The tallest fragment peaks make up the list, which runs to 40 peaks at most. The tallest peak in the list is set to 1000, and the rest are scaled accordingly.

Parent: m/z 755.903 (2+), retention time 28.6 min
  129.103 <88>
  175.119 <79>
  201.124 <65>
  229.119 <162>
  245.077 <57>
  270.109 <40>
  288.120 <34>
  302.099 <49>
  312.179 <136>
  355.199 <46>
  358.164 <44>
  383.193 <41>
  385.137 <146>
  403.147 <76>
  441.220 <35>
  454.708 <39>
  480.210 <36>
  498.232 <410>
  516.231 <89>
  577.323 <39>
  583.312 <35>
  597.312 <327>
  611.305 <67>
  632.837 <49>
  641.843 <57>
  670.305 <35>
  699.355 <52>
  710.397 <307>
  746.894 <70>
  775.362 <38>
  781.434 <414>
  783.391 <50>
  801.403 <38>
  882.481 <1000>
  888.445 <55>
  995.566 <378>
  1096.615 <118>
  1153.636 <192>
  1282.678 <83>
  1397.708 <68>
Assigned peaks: {"y1": 175.119, "a2": 201.124, "b2": 229.119, "internal-DE": 245.077, "internal-EGT-H2O": 270.109, "internal-EGT": 288.120, "internal-DEG": 302.099, "y2": 312.179, "b3": 358.164, "internal-DEGT": 403.147, "y3": 441.220, "b5": 516.231, "y11^2": 577.323, "y5": 597.312, "b6-H2O": 611.305, "y12-H2O^2": 632.837, "y12^2": 641.843, "y13^2": 699.355, "y6": 710.397, "precursor-H2O^2": 746.894, "y7": 781.434, "b8-H2O": 783.391, "b8": 801.403, "y8": 882.481, "y9": 995.566, "y10": 1096.615, "y11": 1153.636, "y12": 1282.678, "y13": 1397.708}
Putative peptide: IDEGTITAIVGEHR
Match confidence: 99%
Modifications: none
Matched intensity: 81%
Measured neutral mass: 1509.791 Da
Order not shown by the fragments: V10-G11

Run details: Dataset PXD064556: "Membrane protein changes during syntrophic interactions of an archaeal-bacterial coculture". Species listed for the study: Nitratidesulfovibrio vulgaris str. Hildenborough and Methanococcus maripaludis S2. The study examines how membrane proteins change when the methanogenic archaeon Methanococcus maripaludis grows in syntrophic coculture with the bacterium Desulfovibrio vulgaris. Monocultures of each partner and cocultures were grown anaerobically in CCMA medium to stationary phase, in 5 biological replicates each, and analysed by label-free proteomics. The sample: treatment: monoculture; material: whole cells; medium: CCMA medium, anaerobic, 37 °C; time: stationary phase. The protein sample was treated with trypsin for digestion. Acquisition: HCD on Orbitrap Exploris 480.